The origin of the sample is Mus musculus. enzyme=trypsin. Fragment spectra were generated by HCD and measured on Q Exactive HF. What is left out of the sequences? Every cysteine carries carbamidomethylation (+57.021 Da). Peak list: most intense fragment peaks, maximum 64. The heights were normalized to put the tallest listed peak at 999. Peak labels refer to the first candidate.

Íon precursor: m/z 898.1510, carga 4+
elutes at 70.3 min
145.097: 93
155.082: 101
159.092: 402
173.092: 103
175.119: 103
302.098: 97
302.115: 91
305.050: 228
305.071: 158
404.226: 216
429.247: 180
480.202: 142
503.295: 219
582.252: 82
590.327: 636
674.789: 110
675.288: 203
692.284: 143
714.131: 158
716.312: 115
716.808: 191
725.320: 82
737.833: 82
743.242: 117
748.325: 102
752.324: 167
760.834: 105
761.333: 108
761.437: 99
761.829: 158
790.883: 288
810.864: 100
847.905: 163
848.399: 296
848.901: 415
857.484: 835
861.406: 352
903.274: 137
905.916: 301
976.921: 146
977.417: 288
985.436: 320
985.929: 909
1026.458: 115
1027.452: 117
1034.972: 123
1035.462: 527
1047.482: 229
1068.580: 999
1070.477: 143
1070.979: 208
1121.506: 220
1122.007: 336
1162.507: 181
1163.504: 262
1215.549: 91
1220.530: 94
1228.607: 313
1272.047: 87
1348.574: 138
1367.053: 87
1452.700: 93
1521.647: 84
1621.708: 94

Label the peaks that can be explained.
m/z 145.097: internal TA-CO
m/z 155.082: internal PG
m/z 159.092: imm W
m/z 173.092: internal TA
m/z 175.119: y1
m/z 302.098: internal DGE
m/z 302.115: internal WD
m/z 404.226: y4
m/z 429.247: y9^2
m/z 480.202: b3
m/z 503.295: y5
m/z 590.327: y6
m/z 674.789: b11^2
m/z 716.312: b12-H2O^2
m/z 716.808: b12-NH3^2
m/z 725.320: b12^2
m/z 748.325: b6
m/z 752.324: b13-NH3^2
m/z 760.834: b13^2
m/z 761.333: b13^2 isotope
m/z 761.829: b13^2 2nd isotope
m/z 790.883: y16^2
m/z 848.399: y17^2
m/z 848.901: y17^2 isotope
m/z 857.484: y9
m/z 861.406: b7
m/z 905.916: y18^2
m/z 976.921: y19-H2O^2
m/z 977.417: y19-NH3^2
m/z 985.929: y19^2
m/z 1026.458: y20-H2O^2
m/z 1035.462: y20^2
m/z 1047.482: b8
m/z 1068.580: y11
m/z 1070.979: y21^2
m/z 1121.506: y22^2
m/z 1122.007: y22^2 isotope
m/z 1162.507: b9
m/z 1228.607: y12
m/z 1272.047: y25^2
m/z 1348.574: b11
m/z 1367.053: b24^2
m/z 1452.700: y14

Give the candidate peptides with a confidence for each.
YCRPNGLWDGETAVCDN(deam)GASHCPNPGISVGTAR, 95%

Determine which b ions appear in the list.
b3, b6, b7, b8, b9, b11, b12, b13 and b24.